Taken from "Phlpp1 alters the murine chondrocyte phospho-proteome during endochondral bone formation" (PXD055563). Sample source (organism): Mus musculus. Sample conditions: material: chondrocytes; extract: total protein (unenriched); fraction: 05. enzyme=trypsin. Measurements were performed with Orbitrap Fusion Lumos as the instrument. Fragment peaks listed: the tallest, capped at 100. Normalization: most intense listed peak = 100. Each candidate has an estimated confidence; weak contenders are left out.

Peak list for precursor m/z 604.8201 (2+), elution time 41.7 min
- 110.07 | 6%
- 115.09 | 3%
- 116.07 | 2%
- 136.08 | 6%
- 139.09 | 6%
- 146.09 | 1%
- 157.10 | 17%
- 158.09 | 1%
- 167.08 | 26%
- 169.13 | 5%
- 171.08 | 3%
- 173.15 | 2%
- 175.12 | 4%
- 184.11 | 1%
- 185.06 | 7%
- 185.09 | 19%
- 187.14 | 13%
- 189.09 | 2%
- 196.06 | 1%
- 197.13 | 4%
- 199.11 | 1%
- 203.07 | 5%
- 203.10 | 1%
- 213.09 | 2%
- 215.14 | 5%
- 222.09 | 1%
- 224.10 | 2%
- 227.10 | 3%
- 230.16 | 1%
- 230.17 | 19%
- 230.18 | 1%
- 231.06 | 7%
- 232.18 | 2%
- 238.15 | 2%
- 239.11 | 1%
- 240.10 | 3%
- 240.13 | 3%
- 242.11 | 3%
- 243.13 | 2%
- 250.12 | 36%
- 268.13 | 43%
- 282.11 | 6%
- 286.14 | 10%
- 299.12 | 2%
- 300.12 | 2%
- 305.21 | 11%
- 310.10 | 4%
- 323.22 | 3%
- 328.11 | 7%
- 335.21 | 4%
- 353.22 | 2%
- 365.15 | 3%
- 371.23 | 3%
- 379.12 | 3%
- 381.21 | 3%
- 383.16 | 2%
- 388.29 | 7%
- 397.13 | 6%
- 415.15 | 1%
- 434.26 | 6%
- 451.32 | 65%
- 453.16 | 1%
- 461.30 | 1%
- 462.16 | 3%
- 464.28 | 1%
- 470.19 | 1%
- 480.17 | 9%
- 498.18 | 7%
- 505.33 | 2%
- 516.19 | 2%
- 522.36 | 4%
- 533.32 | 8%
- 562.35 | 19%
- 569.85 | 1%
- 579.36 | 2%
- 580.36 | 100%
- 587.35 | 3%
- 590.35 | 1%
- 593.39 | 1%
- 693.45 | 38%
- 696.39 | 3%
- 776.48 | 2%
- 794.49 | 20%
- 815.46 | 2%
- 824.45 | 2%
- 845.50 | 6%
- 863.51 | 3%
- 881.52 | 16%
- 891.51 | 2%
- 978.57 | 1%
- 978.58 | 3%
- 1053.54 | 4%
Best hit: DDPSTIEK[+304.2071] [99%]
Molecular formula: C45[13C]7H86N10[15N]2O20
Precursor error: -0.0 ppm
Share of listed intensity explained: 67%
Cleavages seen: 6 of 7
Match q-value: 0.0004
Order not shown by the fragments: none
Peak labels:
m/z 157.10: int. PS-CO
m/z 167.08: int. PS-H2O
m/z 171.08: int. ST-H2O
m/z 185.09: int. PS
m/z 187.14: int. TI-CO
m/z 189.09: int. ST
m/z 197.13: int. TI-H2O
m/z 203.07: a(2)
m/z 213.09: int. DP
m/z 215.14: int. TI
m/z 231.06: b(2)
m/z 243.13: int. IE
m/z 268.13: int. PST-H2O
m/z 286.14: int. PST
m/z 300.12: a(3)
m/z 305.21: whole tag
m/z 310.10: b(3)-H2O
m/z 328.11: b(3)
m/z 397.13: b(4)-H2O
m/z 415.15: b(4)
m/z 451.32: y(1)
m/z 498.18: b(5)-H2O
m/z 516.19: b(5)
m/z 562.35: y(2)-H2O
m/z 580.36: y(2)
m/z 693.45: y(3)
m/z 776.48: y(4)-H2O
m/z 794.49: y(4)
m/z 863.51: y(5)-H2O
m/z 881.52: y(5)
m/z 978.58: y(6)